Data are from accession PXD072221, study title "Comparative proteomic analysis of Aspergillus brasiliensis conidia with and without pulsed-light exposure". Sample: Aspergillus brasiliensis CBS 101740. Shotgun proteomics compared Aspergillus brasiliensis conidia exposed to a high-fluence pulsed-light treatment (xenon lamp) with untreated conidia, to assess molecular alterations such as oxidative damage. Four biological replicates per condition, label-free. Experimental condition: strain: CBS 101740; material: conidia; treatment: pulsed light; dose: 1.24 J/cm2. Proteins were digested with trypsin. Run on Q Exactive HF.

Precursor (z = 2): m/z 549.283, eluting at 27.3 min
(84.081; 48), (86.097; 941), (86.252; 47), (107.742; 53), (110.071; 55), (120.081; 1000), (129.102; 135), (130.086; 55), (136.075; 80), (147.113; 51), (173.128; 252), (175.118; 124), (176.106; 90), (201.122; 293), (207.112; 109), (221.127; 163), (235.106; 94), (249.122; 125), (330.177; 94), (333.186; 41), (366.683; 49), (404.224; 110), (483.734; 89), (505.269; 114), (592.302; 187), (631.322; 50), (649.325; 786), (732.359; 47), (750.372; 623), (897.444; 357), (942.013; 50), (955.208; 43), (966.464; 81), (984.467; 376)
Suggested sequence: ISFTGSTATGR
Conf.: good
Could also be: LSFTGSTATGR [speculative]
Calculated mass: 1096.5513 Da | Explained intensity: 90% | Observed mass: 1096.551 Da | Order not fixed by the main ion series: T9-G10
Interpreted peaks for the first candidate:
- Imm-L/I, 86.10
- Imm-F, 120.08
- a2, 173.13
- y1, 175.12
- b2, 201.12
- int. SF-CO, 207.11
- int. FT-CO, 221.13
- int. SF, 235.11
- int. FT, 249.12
- b3-H2O, 330.18
- y3, 333.19
- y8-H2O^2, 366.68
- y4, 404.22
- y10-H2O^2, 483.73
- y5, 505.27
- y6, 592.30
- y7-H2O, 631.32
- y7, 649.33
- y8-H2O, 732.36
- y8, 750.37
- y9, 897.44
- y10-H2O, 966.46
- y10, 984.47